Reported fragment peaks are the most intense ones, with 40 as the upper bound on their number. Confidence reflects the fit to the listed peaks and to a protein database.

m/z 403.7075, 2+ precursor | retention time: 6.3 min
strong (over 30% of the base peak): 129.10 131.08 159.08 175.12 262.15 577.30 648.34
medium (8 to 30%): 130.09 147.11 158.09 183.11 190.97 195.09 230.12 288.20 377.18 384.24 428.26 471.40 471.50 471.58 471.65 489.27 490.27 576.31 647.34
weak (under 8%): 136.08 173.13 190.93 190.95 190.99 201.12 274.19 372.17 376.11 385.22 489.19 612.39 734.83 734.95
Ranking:
#1 SAASLN[Deamidated]SR (99%)
Theoretical neutral mass: 805.3930 Da
Precursor error: +9.2 ppm
Explained intensity: 63%
Cleavages seen: 6 of 7
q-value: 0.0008
Order not fixed by the main ion series: S1-A2
Peaks accounted for:
ion	m/z
y1	175.12
y2	262.15
y3	377.18
y4	490.27
y5	577.30
y6	648.34
b2	159.08
b3	230.12
y1-NH3	158.09
a2	131.08
int. SL-CO	173.13
int. SL-H2O	183.11
int. SL	201.12

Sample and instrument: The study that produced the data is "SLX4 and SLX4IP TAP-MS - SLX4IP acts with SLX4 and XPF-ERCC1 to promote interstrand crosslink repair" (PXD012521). Biological source: Homo sapiens. Experimental condition: strain: HEK293T; material: cells; treatment: untreated; extract: tandem affinity purification (streptavidin and S-protein beads). Protein cleavage by trypsin. Mass spectrometer: Q Exactive. Fragmentation method: HCD.